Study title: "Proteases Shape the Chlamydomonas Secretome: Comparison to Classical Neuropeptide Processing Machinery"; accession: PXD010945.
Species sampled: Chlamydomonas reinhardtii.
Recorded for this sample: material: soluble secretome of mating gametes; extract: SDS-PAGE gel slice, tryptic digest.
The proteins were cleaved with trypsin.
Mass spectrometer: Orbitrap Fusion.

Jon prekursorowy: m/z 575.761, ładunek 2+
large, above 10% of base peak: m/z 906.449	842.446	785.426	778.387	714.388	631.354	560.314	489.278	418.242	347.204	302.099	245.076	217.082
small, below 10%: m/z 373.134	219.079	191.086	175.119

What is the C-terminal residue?
Arginine, i.e. R.

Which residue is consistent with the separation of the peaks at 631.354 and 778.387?
Measured gap 147.033 versus residue mass 147.035: a match to methionine (M) with oxidation.

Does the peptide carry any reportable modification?
Yes, the peptide has oxidation on M5.

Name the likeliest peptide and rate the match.
1) DEGAM[Oxidation]AAAATAR (99%)

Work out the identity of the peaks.
| m/z | ion |
|---|---|
| 175.12 | y1 |
| 191.09 | int(AM[Oxidation]-CO) |
| 217.08 | a2 |
| 219.08 | int(AM[Oxidation]) |
| 245.08 | b2 |
| 302.10 | b3 |
| 347.20 | y3 |
| 373.13 | b4 |
| 418.24 | y4 |
| 489.28 | y5 |
| 560.31 | y6 |
| 631.35 | y7 |
| 714.39 | y8-CH4SO |
| 778.39 | y8 |
| 785.43 | y9-CH4SO |
| 842.45 | y10-CH4SO |
| 906.45 | y10 |

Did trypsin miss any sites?
Missed cleavages: none.

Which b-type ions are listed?
b2, b3 and b4.